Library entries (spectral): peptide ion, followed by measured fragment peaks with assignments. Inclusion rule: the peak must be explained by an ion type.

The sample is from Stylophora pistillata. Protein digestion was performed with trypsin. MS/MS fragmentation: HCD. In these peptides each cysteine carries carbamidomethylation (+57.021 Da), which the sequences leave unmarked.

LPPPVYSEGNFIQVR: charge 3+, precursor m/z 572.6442
-----
120.081, 100.0 F immonium
136.076, 53.9 Y immonium
158.093, 4.3 y1-NH3
159.076, 8.6 internal-EG-CO
169.134, 10.2 internal-PV-CO
175.119, 23.2 y1
183.149, 24.4 a2
187.071, 4.9 internal-EG
197.128, 8.2 internal-PV
199.071, 7.6 internal-SE-H2O
211.144, 16.1 b2
217.081, 4.3 internal-SE
274.188, 11.2 y2
294.181, 9.8 internal-PPV
391.237, 16.2 internal-PPPV
402.246, 58.7 y3
504.322, 14.1 b5
515.331, 58.2 y4
554.297, 11.8 internal-PPPVY
662.398, 26.1 y5
667.380, 17.4 b6
736.399, 9.0 b7-H2O
744.886, 10.2 y13-NH3++
753.398, 15.5 y13++
776.440, 9.9 y6
816.438, 14.5 y7-NH3
833.464, 18.8 y7
940.476, 9.8 b9
945.488, 4.3 y8-NH3
1032.517, 4.4 y9-NH3
1054.528, 17.2 b10
-----
Match probability: 99%

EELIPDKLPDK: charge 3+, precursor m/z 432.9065
-----
129.102, 40.3 y1-H2O
130.086, 17.0 y1-NH3
147.113, 31.5 y1
231.097, 6.6 a2
241.082, 10.3 b2-H2O
262.139, 3.0 y2
326.170, 8.1 internal-IPD
341.180, 18.1 y3-H2O
354.167, 12.5 b3-H2O
359.192, 32.2 y3
397.722, 14.0 y7-H2O++
406.729, 100.0 y7++
454.265, 20.9 y4-H2O
463.271, 8.5 y8++
472.275, 8.4 y4
600.370, 11.4 y5
666.342, 5.9 internal-PDKLPD
715.397, 21.5 y6
812.449, 28.7 y7
-----
Match probability: 99%

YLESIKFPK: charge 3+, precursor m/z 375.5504
-----
120.081, 10.2 F immonium
129.102, 36.6 y1-H2O
130.086, 6.3 y1-NH3
136.076, 100.0 Y immonium
147.113, 12.9 y1
215.139, 19.7 internal-LE-CO
226.155, 5.5 y2-H2O
242.185, 3.2 internal-IK
243.134, 9.7 internal-LE
244.165, 16.5 y2
249.159, 16.5 a2
277.153, 3.4 b2
312.155, 1.1 internal-LES-H2O
329.218, 1.3 internal-SIK
330.165, 1.5 internal-LES
360.228, 5.3 y6++
373.225, 1.5 y3-H2O
391.233, 10.8 y3
415.741, 21.7 y7-H2O++
424.747, 7.2 y7++
472.285, 1.0 y8-H2O++
476.287, 7.7 internal-SIKF
481.288, 13.1 y8++
519.329, 6.6 y4
632.410, 3.8 y5
719.444, 20.8 y6
848.482, 7.2 y7
-----
Match probability: 99%

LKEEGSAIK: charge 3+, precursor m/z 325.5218
-----
129.102, 100.0 y1-H2O
130.086, 38.4 y1-NH3
147.112, 65.0 y1
209.638, 2.6 y4++
225.159, 3.3 b2-NH3
242.187, 7.3 b2
260.196, 22.6 y2
331.232, 16.0 y3
418.265, 8.3 y4
422.235, 8.9 y8-H2O++
422.727, 11.5 y8-NH3++
431.235, 15.4 y8++
475.287, 10.1 y5
586.322, 3.8 y6-H2O
604.332, 9.6 y6
697.351, 4.7 b7-H2O
715.363, 12.0 b7
733.369, 11.8 y7
-----
Match probability: 99%

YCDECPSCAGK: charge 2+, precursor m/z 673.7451
-----
129.102, 54.0 y1-H2O
130.086, 8.5 y1-NH3
133.043, 12.6 C(cam) immonium
136.076, 100.0 Y immonium
147.113, 17.6 y1
186.123, 3.1 y2-H2O
204.135, 14.4 y2
248.069, 2.3 internal-SC
258.144, 2.6 y3-NH3
275.173, 12.9 y3
276.064, 15.3 internal-CD
290.080, 3.4 internal-EC
296.106, 13.5 a2
324.101, 31.6 b2
327.111, 2.7 internal-CPS-H2O
345.124, 3.3 internal-CPS
405.109, 18.3 internal-CDE
416.161, 8.3 internal-PSCA
435.202, 13.0 y4
439.128, 16.9 b3
522.233, 9.9 y5
565.141, 2.9 internal-CDEC
568.170, 3.4 b4
583.209, 3.2 y10-H2O++
592.215, 9.4 y10++
601.274, 8.5 y6-H2O
619.286, 92.8 y6
761.306, 2.9 y7-H2O
762.289, 7.1 y7-NH3
779.319, 43.4 y7
890.353, 8.4 y8-H2O
908.361, 26.7 y8
1023.387, 90.8 y9
1183.419, 16.1 y10
-----
Match probability: 99%